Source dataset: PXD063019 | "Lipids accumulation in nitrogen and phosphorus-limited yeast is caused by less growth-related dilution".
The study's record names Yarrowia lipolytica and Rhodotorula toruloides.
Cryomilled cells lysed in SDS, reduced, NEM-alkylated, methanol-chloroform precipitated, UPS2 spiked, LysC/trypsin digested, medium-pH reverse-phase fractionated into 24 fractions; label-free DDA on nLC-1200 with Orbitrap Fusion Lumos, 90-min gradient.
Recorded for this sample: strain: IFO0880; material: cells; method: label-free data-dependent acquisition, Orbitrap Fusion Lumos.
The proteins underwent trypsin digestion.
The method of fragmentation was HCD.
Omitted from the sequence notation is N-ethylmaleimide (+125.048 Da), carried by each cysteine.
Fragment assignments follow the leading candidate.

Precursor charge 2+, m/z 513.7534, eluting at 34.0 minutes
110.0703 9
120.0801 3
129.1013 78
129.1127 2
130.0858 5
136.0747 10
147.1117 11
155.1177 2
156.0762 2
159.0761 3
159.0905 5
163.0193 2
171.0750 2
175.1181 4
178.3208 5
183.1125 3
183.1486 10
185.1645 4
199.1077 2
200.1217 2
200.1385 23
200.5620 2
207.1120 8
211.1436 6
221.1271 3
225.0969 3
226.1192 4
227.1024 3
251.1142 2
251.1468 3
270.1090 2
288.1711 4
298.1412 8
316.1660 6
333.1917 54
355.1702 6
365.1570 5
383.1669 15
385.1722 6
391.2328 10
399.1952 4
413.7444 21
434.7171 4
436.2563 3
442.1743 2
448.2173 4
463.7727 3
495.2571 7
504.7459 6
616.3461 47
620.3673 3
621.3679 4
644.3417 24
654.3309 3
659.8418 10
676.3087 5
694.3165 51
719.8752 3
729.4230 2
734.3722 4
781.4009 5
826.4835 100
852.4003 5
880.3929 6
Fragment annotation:
147.1117,y1
333.1917,y2
448.2173,y3
644.3417,y5
781.4009,y6
434.7171,y7(2+)
159.0761,b2
383.1669,b4
694.3165,b7
880.3929,b8
129.1013,y1-H2O
130.0858,y1-NH3
316.1660,y2-NH3
365.1570,b4-H2O
676.3087,b7-H2O
355.1702,a4
852.4003,a8
504.7459,precursor-H2O(2+)
110.0703,immonium H
159.0905,immonium W
Peptide candidates: {"TGSHPVDWK": "99%"}
Modifications: none; Chemical formula: C46H67N13O14; Calculated mass: 1025.4930 Da; Precursor error: -0.8 ppm; Explained intensity: 46%; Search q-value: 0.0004